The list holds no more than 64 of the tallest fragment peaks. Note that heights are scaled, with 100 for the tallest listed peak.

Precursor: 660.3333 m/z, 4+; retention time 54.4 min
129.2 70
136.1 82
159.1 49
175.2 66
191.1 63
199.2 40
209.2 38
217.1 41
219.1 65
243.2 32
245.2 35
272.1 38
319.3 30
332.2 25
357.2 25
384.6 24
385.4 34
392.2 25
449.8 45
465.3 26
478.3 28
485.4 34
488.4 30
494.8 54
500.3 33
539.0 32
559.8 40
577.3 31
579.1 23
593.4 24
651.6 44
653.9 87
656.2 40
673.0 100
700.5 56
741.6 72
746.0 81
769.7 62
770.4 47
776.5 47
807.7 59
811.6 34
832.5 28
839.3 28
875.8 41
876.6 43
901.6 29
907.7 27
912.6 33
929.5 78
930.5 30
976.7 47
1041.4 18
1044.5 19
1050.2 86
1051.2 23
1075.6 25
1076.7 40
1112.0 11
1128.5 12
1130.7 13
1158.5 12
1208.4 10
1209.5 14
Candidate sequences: {"AFIAHFQDNLHSVNRDLNELER": 0.99}
Mods: none; Elemental formula: C115H176N36O36; Calculated mass: 2637.3048 Da; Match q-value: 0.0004; Protein: Mediator of RNA polymerase II transcription subunit 27 (MED27, Q6P2C8); Position in protein: 51-72; Taxon: Homo sapiens; Observed mass: 2637.304 Da; Residues whose order the peaks leave open: A1-F2, A4-H5, D8-L10, S12-V13, N14-R15, D16-E19, L20-E21
Peak assignments: 175.2 y1 | 191.1 a2 | 219.1 b2 | 332.2 b3 | 494.8 y12^3+ | 651.6 y16^3+ | 656.2 parent-H2O^4+ | 673.0 y11^2+ | 700.5 y17^3+ | 741.6 y12^2+ or b19^3+ | 807.7 y20^3+ | 875.8 b15^2+ | 912.6 y15^2+ | 976.7 y16^2+ | 1044.5 y8 or b9 | 1050.2 y17^2+ | 1112.0 b19^2+ | 1158.5 y9

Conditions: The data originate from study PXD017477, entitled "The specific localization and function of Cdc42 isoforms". The sample material stems from Homo sapiens. The sample: strain: HEK; material: cell lysate; extract: GFP-Trap immunoprecipitation, on-bead trypsin/LysC digest; time: 2 days after transfection. Cleavage enzyme: trypsin. Instrument and fragmentation method: Orbitrap Fusion, HCD. Expect fragment mass errors of up to 0.5 m/z.